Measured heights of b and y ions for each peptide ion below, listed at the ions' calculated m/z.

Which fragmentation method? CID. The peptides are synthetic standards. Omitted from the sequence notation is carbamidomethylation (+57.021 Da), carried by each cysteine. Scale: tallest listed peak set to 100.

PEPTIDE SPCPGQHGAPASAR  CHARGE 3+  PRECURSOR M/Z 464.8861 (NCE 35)
185.092/3 "b_2"
251.143/10 "y_5(2+)"
333.188/2 "y_3"
345.123/5 "b_3"
382.661/4 "b_7(2+)"
383.701/5 "y_8(2+)"
404.225/58 "y_4"
411.172/4 "b_8(2+)"
446.690/25 "b_9(2+)"
476.241/6 "y_10(2+)"
501.278/33 "y_5"
524.768/100 "y_11(2+)"
572.315/3 "y_6"
604.783/41 "y_12(2+)"
627.255/2 "b_6"
629.337/9 "y_7"
653.309/3 "y_13(2+)"
766.395/1 "y_8"
892.373/2 "b_9"

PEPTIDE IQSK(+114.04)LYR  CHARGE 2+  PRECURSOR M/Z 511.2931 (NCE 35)
175.119/5 "y_1"
242.150/22 "b_2"
329.182/5 "b_3"
338.182/16 "y_2"
390.722/6 "y_5(2+)"
451.266/9 "y_3"
454.751/34 "y_6(2+)"
571.320/5 "b_4"
684.404/10 "b_5"
693.404/9 "y_4"
780.436/100 "y_5"
847.467/7 "b_6"
908.495/4 "y_6"

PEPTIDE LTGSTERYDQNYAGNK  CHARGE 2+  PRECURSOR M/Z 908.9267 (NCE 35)
261.156/2 "y_2"
318.177/10 "y_3"
389.214/16 "y_4"
460.240/2 "b_5"
536.738/1 "y_9(2+)"
552.278/10 "y_5"
576.270/2 "b_10(2+)"
589.283/2 "b_6"
614.789/5 "y_10(2+)"
633.291/5 "b_11(2+)"
666.321/13 "y_6"
679.310/5 "y_11(2+)"
714.823/5 "b_12(2+)"
729.834/4 "y_12(2+)"
745.384/15 "b_7"
750.342/4 "b_13(2+)"
773.350/3 "y_13(2+)"
778.852/12 "b_14(2+)"
794.379/47 "y_7"
801.861/26 "y_14(2+)"
835.874/6 "b_15(2+)"
852.385/13 "y_15(2+)"
1023.474/100 "b_9"
1072.469/8 "y_9"
1151.533/23 "b_10"
1228.571/14 "y_10"
1265.576/22 "b_11"
1357.613/2 "y_11"
1428.639/29 "b_12"
1458.661/2 "y_12"
1499.676/38 "b_13"
1556.698/13 "b_14"
1602.714/2 "y_14"
1670.740/10 "b_15"

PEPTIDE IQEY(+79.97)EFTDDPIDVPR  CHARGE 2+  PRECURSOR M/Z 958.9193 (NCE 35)
272.172/7 "y_2"
371.193/20 "b_3"
486.267/13 "y_4"
514.256/6 "y_9(2+)"
587.791/1 "y_10(2+)"
599.351/5 "y_5"
614.222/12 "b_4"
652.312/4 "y_11(2+)"
696.404/84 "y_6"
743.265/14 "b_5"
773.827/12 "y_12(2+)"
811.431/47 "y_7"
838.348/6 "y_13(2+)"
890.333/29 "b_6"
902.377/30 "y_14(2+)"
926.458/100 "y_8"
991.381/10 "b_7"
1027.505/39 "y_9"
1106.408/28 "b_8"
1174.574/26 "y_10"
1221.435/50 "b_9"
1303.616/18 "y_11"
1318.488/2 "b_10"
1431.572/9 "b_11"
1546.646/33 "y_12"
1645.667/52 "b_13"
1675.689/9 "y_13"
1742.720/2 "b_14"

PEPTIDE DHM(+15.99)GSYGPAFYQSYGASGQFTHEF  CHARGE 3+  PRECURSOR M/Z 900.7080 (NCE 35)
267.121/2 "y_4(2+)"
295.129/1 "y_2"
400.129/2 "b_3"
431.163/2 "b_8(2+)"
432.188/18 "y_3"
433.196/3 "y_7(2+)"
457.150/2 "b_4"
466.682/3 "b_9(2+)"
476.712/2 "y_8(2+)"
512.230/1 "y_9(2+)"
533.235/13 "y_4"
540.741/12 "y_10(2+)"
544.182/3 "b_5"
622.273/16 "y_11(2+)"
665.789/7 "y_12(2+)"
680.304/32 "y_5"
685.777/23 "b_12(2+)"
707.245/11 "b_6"
729.293/35 "b_13(2+)"
764.267/11 "b_7"
808.362/19 "y_6"
811.350/65 "y_14(2+)"
839.336/25 "b_15(2+)"
861.320/11 "b_8"
865.384/93 "y_7"
874.854/78 "b_16(2+)"
884.884/9 "y_15(2+)"
918.370/36 "b_17(2+)"
920.402/2 "y_16(2+)"
932.357/19 "b_9"
946.881/8 "b_18(2+)"
952.416/72 "y_8"
968.929/8 "y_17(2+)"
997.439/13 "y_18(2+)"
1010.910/59 "b_19(2+)"
1023.453/23 "y_9"
1078.971/3 "y_19(2+)"
1079.425/34 "b_10"
1080.474/100 "y_10"
1084.444/33 "b_20(2+)"
1134.968/51 "b_21(2+)"
1150.998/5 "y_21(2+)"
1203.498/22 "b_22(2+)"
1224.516/4 "y_22(2+)"
1242.488/14 "b_11"
1243.538/28 "y_11"
1268.019/14 "b_23(2+)"
1330.570/24 "y_12"
1370.547/11 "b_12"
1457.579/5 "b_13"
1458.628/11 "y_13"
1620.642/3 "b_14"
1621.692/7 "y_14"

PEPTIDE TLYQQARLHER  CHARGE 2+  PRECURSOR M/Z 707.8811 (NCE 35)
215.139/7 "b_2"
304.162/13 "y_2"
378.202/7 "b_3"
391.225/3 "y_6(2+)"
431.233/1 "b_7(2+)"
441.220/27 "y_3"
455.254/5 "y_7(2+)"
487.775/4 "b_8(2+)"
506.261/16 "b_4"
519.284/6 "y_8(2+)"
554.305/48 "y_4"
556.304/14 "b_9(2+)"
600.815/28 "y_9(2+)"
620.825/29 "b_10(2+)"
634.320/19 "b_5"
657.357/8 "y_10(2+)"
781.443/7 "y_6"
861.458/43 "b_7"
909.501/11 "y_7"
974.542/28 "b_8"
1037.560/2 "y_8"
1111.601/30 "b_9"
1200.623/2 "y_9"
1240.643/100 "b_10"

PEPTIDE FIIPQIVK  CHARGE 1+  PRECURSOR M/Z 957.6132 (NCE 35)
359.265/4 "y_3"
374.244/1 "b_3"
487.324/2 "y_4"
584.377/100 "y_5"
599.355/9 "b_5"
697.461/11 "y_6"
712.439/13 "b_6"
811.508/11 "b_7"